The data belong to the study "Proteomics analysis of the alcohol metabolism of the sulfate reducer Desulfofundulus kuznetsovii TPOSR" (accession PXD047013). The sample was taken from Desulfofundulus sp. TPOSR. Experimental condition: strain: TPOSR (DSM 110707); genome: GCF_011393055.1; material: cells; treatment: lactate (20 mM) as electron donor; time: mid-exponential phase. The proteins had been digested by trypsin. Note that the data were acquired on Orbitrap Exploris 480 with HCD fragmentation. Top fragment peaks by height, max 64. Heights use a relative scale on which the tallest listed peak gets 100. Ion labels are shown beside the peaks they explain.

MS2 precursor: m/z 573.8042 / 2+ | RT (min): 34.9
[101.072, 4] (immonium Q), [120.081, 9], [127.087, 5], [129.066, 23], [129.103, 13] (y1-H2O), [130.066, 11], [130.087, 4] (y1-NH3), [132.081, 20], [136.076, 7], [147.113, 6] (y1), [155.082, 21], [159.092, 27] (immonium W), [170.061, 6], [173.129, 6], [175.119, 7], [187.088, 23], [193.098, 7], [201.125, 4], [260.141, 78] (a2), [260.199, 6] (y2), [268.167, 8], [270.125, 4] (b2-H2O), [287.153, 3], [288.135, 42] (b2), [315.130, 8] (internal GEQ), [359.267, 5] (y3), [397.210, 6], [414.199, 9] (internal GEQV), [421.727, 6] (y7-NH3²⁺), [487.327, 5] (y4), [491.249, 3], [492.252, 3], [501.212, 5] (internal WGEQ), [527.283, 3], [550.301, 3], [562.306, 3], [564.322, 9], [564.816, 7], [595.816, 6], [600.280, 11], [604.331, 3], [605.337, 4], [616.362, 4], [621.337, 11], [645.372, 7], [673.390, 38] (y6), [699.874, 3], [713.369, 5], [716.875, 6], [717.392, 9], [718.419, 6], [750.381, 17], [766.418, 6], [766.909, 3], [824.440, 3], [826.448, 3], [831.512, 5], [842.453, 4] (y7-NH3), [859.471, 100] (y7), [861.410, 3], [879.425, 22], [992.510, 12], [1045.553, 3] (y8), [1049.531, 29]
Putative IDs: {"TWWGEQVLK": "near certain, 99%"}
Share of listed intensity explained: 49%; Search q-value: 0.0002; Neutral mass: 1145.594 Da